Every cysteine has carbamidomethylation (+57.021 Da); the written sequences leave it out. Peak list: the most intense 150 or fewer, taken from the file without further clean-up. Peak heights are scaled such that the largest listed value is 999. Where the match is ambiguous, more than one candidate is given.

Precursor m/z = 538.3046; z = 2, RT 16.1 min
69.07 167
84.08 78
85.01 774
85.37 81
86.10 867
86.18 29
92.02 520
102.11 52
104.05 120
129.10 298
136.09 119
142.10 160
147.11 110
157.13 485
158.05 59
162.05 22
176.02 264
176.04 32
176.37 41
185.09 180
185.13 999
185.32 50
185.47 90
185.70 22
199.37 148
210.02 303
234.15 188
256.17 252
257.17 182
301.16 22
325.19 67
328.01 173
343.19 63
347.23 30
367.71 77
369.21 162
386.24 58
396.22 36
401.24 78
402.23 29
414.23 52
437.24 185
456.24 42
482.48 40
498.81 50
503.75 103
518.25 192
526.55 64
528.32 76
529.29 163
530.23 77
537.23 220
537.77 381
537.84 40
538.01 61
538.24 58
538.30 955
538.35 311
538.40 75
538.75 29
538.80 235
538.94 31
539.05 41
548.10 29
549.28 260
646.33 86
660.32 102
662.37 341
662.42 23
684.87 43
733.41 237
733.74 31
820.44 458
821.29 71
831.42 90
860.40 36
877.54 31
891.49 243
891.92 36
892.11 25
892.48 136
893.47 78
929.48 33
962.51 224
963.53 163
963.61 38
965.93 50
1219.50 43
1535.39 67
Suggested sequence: IAASALSDISK
Reliability: 0.99
Other contenders: n/a
Mods: none | Mass error: +2.4 ppm | Backbone bonds with an ion: 9 of 10 | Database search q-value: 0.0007 | Taxon: Equus caballus | Neutral mass: 1074.595 Da
Matched peaks:
b2: 185.13
precursor++: 538.30
imm. L/I: 86.10
a2: 157.13
y8: 820.44
y6: 662.37
y1-H2O: 129.10
y5: 549.28
b3: 256.17
y9: 891.49
y7: 733.41
y10: 962.51
y2: 234.15
y9-H2O++: 437.24
precursor-H2O++: 529.29
y1: 147.11
imm. K-NH3: 84.08
b4-H2O: 325.19
b4: 343.19
a5: 386.24
b5: 414.23
b5-H2O: 396.22
b10: 929.48
y3: 347.23

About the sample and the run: The sample under study is from Equus caballus. Conditions of this sample: material: spermatozoa; method: reversed-phase UHPLC, positive ESI, Q-TOF, auto MS/MS, label-free. Proteins were cut into peptides with trypsin. Which fragmentation method? CID.